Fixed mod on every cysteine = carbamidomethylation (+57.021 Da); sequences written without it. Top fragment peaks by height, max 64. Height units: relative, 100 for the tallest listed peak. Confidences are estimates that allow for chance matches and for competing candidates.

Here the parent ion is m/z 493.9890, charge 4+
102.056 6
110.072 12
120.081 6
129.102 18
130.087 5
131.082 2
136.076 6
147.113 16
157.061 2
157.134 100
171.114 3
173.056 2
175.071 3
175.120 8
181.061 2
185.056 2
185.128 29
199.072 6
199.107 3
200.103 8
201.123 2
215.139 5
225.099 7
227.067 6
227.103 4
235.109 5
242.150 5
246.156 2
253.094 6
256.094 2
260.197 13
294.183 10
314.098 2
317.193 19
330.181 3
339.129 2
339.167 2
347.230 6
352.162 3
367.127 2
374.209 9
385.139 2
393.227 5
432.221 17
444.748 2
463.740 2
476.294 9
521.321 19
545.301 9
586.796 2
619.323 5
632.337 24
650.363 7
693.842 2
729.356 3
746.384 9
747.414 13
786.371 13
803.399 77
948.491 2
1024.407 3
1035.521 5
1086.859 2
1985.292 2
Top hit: ALEDSAVDHSSNPEAFRK (99%)
Mods: none; Precursor error: -0.9 ppm; Intensity explained: 44%; Bond coverage: 10 of 17; Protein: T-complex protein 1 subunit beta (NCU02207, Q7S465); Location: 137-154; Taxon: Neurospora crassa
Identified fragments: a2 157.134, b2 185.128, y4 521.321, y1-H2O 129.102, y1 147.113, y6 747.414, imm H 110.072, y6++ 374.209, y5 650.363, imm F 120.081, imm E 102.056, y9 1035.521, y1-NH3 130.087, y13++ 729.356, int. VDH 352.162, y10++ 586.796, y8 948.491, y12++ 693.842

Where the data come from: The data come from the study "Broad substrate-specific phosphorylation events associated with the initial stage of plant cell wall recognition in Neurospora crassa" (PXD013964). The material is from Neurospora crassa. The digesting enzyme was trypsin. The measurements were made on Q Exactive.